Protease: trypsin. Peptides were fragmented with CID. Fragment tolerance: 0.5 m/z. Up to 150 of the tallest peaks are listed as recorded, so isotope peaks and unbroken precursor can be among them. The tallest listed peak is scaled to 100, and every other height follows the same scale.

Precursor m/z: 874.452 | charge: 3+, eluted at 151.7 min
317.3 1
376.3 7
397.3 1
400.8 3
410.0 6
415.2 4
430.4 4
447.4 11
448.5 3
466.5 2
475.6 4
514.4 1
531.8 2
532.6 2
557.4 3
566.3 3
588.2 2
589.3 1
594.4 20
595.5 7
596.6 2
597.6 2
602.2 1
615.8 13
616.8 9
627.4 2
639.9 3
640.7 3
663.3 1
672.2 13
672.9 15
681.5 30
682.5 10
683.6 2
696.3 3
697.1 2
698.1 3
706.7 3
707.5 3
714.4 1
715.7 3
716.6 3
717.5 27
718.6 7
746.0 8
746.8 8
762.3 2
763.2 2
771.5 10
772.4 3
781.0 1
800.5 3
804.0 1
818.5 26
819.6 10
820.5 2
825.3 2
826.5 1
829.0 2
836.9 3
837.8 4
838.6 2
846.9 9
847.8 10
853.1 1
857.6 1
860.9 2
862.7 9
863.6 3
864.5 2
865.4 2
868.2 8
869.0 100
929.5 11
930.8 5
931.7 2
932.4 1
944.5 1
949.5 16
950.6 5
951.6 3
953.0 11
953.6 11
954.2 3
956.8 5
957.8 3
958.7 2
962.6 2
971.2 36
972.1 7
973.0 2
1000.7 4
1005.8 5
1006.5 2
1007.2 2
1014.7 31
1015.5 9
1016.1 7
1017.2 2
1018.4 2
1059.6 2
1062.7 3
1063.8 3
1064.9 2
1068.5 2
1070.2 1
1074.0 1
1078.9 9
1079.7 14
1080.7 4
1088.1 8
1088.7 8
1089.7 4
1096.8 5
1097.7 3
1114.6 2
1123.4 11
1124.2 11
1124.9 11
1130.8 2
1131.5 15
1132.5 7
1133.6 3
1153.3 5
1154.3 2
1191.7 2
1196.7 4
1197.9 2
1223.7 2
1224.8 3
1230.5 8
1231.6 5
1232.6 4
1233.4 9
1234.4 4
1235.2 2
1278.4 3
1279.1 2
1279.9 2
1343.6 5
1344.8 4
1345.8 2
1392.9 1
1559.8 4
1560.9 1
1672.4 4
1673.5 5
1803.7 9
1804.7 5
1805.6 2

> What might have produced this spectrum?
{"[+229.1629]-SIGTEPDSDVLSEIMHSFAK[+229.1629]": 0.99}

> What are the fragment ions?
ion	m/z
y1	376.3
y2	447.4
y2 iso1	448.5
y7²⁺	531.8
y3	594.4
y3 iso1	595.5
b10²⁺	615.8
y9²⁺	639.9
b11²⁺	672.2
y4	681.5
y4 iso1	682.5
b5	717.5
b5 iso1	718.6
y11²⁺	746.0
b13-H2O²⁺	771.5
y5-H2O	800.5
y5	818.5
y5 iso1	819.6
y13²⁺	846.9
b7	929.5
y6	949.5
y6 iso1	950.6
y15²⁺	953.0
b16²⁺	971.2
b17²⁺	1014.7
y7	1062.7
y7 iso1	1063.8
b19²⁺	1123.4
b9	1131.5
b9 iso1	1132.5
y19²⁺	1153.3
b13	1559.8
b13 iso1	1560.9

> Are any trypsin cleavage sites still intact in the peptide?
Count: 0.

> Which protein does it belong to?
Karyopherin (importin) beta 3 (IPO5, A0A671UIE3), residues 758 to 777.

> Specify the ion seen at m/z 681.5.
The peak at m/z 681.5 comes from y4, that is, the last 4 residues (SFAK), charge 1+.